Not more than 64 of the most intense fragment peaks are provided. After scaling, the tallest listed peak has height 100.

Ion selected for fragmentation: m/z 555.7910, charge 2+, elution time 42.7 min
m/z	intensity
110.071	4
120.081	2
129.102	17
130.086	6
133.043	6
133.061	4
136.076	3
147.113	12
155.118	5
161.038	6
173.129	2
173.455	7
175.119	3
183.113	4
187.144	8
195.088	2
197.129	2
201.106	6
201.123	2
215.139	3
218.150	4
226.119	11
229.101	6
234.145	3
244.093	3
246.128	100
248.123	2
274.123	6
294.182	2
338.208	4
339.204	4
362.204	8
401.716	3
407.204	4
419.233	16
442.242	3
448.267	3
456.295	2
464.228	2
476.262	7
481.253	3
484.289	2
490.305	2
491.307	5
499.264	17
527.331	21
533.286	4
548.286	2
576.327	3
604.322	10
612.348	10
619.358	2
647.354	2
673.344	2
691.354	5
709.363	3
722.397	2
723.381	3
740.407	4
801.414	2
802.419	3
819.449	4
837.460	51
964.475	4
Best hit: C(+57.02)IPQIHGASK
Confidence in the match: high, 99%
Modified residues: carbamidomethylation on C1 | Precursor mass error: +2.1 ppm | Share of listed intensity explained: 68% | Backbone bonds with an ion: 7 of 9 | Measured neutral mass: 1109.567 Da | Order not fixed by the main ion series: C1-I2, G7-A8
Fragment assignments:
| m/z | ion |
|---|---|
| 147.113 | y1 |
| 234.145 | y2 |
| 362.204 | y4 |
| 499.264 | y5 |
| 612.348 | y6 |
| 740.407 | y7 |
| 837.460 | y8 |
| 419.233 | y8(2+) |
| 274.123 | b2 |
| 964.475 | b9 |
| 129.102 | y1-18 |
| 130.086 | y1-17 |
| 481.253 | y5-18 |
| 722.397 | y7-18 |
| 723.381 | y7-17 |
| 819.449 | y8-18 |
| 133.043 | a1 |
| 246.128 | a2 |
| 195.088 | HG internal |
| 226.119 | PQ internal |
| 339.204 | IPQ internal |
| 476.262 | PQIH internal |
| 533.286 | PQIHG internal |
| 604.322 | PQIHGA internal |
| 110.071 | imm H |

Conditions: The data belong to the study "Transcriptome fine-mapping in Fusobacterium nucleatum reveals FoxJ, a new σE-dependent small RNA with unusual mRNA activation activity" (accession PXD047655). Derived from Fusobacterium nucleatum subsp. nucleatum ATCC 23726. Recorded for this sample: strain: ATCC 23726; material: cells; genome: NZ_CP028109.1. Proteolysis was carried out with trypsin. The instrument in this experiment was Orbitrap Fusion; ions were fragmented by HCD.